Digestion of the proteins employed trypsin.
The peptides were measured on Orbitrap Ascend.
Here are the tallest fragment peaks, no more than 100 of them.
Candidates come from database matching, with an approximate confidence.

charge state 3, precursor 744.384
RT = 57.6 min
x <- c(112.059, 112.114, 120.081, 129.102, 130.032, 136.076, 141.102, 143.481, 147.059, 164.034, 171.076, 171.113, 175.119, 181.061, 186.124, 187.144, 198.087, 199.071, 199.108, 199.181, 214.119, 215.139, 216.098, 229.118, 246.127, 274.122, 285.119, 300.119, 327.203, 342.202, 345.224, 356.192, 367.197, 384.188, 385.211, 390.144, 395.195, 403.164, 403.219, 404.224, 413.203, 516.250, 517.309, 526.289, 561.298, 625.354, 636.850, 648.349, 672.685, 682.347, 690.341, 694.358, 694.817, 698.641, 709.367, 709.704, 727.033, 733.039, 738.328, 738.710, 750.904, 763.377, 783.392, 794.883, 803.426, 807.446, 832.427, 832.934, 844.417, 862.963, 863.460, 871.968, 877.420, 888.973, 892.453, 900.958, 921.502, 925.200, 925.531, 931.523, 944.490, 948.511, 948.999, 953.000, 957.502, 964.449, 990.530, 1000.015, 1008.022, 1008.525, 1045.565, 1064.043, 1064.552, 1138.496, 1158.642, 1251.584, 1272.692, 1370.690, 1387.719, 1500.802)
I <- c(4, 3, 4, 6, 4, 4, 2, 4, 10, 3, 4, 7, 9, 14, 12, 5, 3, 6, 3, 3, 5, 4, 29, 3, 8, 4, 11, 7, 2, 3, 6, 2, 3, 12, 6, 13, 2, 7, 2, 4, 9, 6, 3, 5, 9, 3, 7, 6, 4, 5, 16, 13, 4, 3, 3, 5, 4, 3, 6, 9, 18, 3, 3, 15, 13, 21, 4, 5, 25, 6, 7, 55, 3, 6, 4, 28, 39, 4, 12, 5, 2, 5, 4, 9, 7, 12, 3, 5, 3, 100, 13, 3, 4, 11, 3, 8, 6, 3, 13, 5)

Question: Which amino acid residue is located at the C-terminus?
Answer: Arginine, R.

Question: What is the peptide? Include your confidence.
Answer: SQC[Propionamide]VELIDNINKIESEGLR - 0.90

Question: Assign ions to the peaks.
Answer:
175.119: y1
345.224: y3
561.298: y5
690.341: y6
803.426: y7
931.523: y8
1045.565: y9
1158.642: y10
1272.692: y11
636.850: y11 2+
1387.719: y12
694.358: y12 2+
1500.802: y13
750.904: y13 2+
807.446: y14 2+
871.968: y15 2+
921.502: y16 2+
1008.525: y17 2+
672.685: y17 3+
216.098: b2
390.144: b3
844.417: b7
1370.690: y12-NH3
862.963: y15-H2O 2+
863.460: y15-NH3 2+
1000.015: y17-NH3 2+
1064.043: y18-NH3 2+
198.087: b2-H2O
199.071: b2-NH3
738.710: prec-NH3 3+
171.113: internal GL
229.118: internal VE
246.127: internal C[Propionamide]V-CO
274.122: internal C[Propionamide]V
342.202: internal VEL
403.164: internal C[Propionamide]VE
516.250: internal C[Propionamide]VEL
1064.552: y18-NH3 2+ isotope